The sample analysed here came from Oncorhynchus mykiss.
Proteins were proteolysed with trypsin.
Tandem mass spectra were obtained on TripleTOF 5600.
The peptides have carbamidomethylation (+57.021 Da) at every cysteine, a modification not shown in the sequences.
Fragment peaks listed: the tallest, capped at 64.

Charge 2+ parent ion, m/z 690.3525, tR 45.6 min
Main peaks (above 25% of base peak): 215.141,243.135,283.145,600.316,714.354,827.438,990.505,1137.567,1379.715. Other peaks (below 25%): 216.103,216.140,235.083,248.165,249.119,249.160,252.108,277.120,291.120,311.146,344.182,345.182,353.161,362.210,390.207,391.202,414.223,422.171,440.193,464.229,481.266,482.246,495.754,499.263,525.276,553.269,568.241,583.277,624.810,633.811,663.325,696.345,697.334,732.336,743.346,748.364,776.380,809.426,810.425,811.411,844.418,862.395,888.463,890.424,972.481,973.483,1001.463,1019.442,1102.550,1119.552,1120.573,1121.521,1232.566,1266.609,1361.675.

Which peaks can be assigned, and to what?
y(2) +TK at 248.165, y(3) +N at 362.210, y(4) +H at 499.263, y(5) +T at 600.316, y(6) +N at 714.354, y(7) +L at 827.438, y(7)^2+ at 414.223, y(8) +Y at 990.505, y(8)^2+ at 495.754, y(9) +F at 1137.567, y(10) +E at 1266.609, y(10)^2+ at 633.811, b(2) +IE at 243.135, b(3) +F at 390.207, b(4) +Y at 553.269, y(3)-NH3 at 345.182, y(5)-NH3 at 583.277, y(6)-H2O at 696.345, y(6)-NH3 at 697.334, y(7)-H2O at 809.426, y(7)-NH3 at 810.425, y(8)-H2O at 972.481, y(8)-NH3 at 973.483, y(9)-H2O at 1119.552, y(10)-H2O^2+ at 624.810, b(8)-NH3 at 1001.463, a(2) at 215.141, int(HN) at 252.108, int(EF) at 277.120, int(YLN) at 391.202

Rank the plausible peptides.
IEFYLNTHNTK 99%

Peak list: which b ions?
b2, b3 and b4.

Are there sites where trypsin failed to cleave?
Count: 0.

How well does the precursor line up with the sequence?
The m/z calculates to 690.3513, so the error is +1.7 ppm.

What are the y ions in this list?
y2, y3, y4, y5, y6, y7, y8, y9 and y10.